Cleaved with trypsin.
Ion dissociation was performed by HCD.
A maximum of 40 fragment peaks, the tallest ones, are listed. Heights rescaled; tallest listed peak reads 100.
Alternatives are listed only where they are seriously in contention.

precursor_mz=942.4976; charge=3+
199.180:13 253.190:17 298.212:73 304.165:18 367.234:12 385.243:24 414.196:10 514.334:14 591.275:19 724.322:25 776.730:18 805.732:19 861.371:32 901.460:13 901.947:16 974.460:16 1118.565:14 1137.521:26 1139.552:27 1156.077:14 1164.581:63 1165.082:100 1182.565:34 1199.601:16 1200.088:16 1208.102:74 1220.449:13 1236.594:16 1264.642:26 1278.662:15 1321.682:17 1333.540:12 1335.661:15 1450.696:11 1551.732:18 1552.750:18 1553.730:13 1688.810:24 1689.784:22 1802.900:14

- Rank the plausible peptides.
  LAIISPTSQILHTDVVYLHC(cam)GQGFR [99%]

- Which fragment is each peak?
  298.21: b3
385.24: int(AIIS)
414.20: int(PTSQ)
724.32: y6
861.37: y7
901.46: y15++
974.46: y8
1137.52: y9
1156.08: y20-NH3++
1164.58: y20++
1165.08: y20++ M+1
1199.60: y21-NH3++
1208.10: y21++
1236.59: y10
1264.64: y22++
1335.66: y11
1450.70: y12
1551.73: y13
1688.81: y14